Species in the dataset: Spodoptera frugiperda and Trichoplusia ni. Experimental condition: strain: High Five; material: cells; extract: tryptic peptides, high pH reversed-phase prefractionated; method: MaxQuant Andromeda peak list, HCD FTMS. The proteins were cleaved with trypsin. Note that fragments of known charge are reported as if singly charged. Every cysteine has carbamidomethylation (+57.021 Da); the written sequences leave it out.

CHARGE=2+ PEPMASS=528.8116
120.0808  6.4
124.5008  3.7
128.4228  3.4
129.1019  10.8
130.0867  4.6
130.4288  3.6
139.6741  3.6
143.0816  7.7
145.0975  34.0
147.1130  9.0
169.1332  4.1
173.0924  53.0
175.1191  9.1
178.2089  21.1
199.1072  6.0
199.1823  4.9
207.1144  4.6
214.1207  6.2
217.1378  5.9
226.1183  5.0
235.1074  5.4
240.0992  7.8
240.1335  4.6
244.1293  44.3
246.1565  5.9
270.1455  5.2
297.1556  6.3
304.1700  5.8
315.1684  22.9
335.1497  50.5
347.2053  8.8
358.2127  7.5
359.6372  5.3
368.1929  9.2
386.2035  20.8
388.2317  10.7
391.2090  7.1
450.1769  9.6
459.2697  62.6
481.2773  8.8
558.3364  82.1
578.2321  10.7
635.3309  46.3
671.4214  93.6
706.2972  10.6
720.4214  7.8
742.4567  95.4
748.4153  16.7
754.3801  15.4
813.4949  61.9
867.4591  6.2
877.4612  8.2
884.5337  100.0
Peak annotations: 884.5337 = y10, 742.4567 = y8, 671.4214 = y7, 558.3364 = y6, 459.2697 = y5, 813.4949 = y9, 173.0924 = b2, 244.1293 = b3, 145.0975 = a2, 315.1684 = b4, 386.2035 = b5, 388.2317 = y4, 368.1929 = b5-H2O, 175.1191 = y1, 481.2773 = b6-H2O, 143.0816 = int AA, 297.1556 = b4-H2O, 214.1207 = int AAA, 246.1565 = y2, 226.1183 = b3-H2O
Matches:
- TAAAALVAAAAR [0.99]
Modifications: none
Chemical formula: C45H81N15O14
Calculated monoisotopic mass: 1055.6087 Da
Intensity explained: 69%
Bonds covered: 9 of 11
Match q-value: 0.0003
Residues the ladder does not order: T1-A2